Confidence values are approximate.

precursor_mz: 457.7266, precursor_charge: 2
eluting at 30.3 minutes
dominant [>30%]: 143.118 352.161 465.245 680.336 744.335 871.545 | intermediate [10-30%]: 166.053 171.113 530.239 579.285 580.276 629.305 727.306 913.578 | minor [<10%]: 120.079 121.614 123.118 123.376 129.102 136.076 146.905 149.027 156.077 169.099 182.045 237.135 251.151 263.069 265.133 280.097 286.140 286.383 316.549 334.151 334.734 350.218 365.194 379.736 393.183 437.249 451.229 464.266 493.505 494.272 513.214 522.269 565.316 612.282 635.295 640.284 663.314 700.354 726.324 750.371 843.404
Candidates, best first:
1. AVDVHINM[+15.9949] (0.99)
Mods: oxidation on M8; Elemental formula: C38H63N11O13S; Calculated monoisotopic mass: 913.4328 Da; Matched intensity: 75%; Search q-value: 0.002; From protein: Large proline-rich protein BAG6 (BAG6, P46379); Species: Homo sapiens; Precursor neutral mass: 913.439 Da; Order not shown by the fragments: none
Identified fragments: a2 (143.118) | y1 (166.053) | b2 (171.113) | internal VH (237.135) | internal HI (251.151) | y2-NH3 (263.069) | y2 (280.097) | b3 (286.140) | internal VHI (350.218) | internal DVH (352.161) | internal HIN (365.194) | y3 (393.183) | internal VDVH (451.229) | internal VHIN (464.266) | internal DVHI (465.245) | a5 (494.272) | y4-NH3 (513.214) | b5 (522.269) | y4 (530.239) | y5-NH3 (612.282) | y5 (629.305) | y6-CH4SO (680.336) | y6-H2O (726.324) | y6-NH3 (727.306) | y6 (744.335) | y7 (843.404)

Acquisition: The specimen is from Homo sapiens. The peptides were measured without protease digestion. Instrument for these spectra: Q Exactive.